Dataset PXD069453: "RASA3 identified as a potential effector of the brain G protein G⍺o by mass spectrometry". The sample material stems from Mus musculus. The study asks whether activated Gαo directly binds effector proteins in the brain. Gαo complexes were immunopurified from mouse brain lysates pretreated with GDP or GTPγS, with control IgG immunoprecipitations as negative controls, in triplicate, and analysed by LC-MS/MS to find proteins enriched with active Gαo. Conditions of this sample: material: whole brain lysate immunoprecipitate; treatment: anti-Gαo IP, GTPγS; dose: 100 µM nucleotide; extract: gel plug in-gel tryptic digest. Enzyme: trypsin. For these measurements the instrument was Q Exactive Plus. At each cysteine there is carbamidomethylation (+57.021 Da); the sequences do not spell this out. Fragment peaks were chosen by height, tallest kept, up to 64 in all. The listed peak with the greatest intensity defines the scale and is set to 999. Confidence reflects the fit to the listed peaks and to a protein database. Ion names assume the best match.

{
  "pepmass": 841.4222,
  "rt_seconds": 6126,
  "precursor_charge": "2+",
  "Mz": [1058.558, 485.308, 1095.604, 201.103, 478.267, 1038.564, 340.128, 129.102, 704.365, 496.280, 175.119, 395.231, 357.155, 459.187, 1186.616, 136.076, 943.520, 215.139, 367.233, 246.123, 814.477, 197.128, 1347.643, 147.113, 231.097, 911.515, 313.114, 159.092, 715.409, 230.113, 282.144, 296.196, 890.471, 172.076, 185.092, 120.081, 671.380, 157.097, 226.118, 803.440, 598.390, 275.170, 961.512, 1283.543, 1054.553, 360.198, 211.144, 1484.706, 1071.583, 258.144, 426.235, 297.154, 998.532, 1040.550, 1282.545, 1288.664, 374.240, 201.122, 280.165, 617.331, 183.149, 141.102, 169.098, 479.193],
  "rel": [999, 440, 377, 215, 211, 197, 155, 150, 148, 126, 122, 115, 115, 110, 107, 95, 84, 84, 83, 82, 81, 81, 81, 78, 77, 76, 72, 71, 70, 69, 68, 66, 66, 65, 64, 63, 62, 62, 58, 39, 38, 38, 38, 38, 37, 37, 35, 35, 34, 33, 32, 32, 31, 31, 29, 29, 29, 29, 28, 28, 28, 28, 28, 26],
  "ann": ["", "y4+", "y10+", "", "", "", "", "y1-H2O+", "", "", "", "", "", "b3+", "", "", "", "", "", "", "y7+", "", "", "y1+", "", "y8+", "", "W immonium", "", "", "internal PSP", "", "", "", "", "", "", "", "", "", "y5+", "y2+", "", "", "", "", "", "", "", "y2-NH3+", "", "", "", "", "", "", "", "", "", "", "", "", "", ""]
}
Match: [Acetyl]-TEWQPSPTDIPLQK
How sure: fair
Precursor neutral mass: 1680.830 Da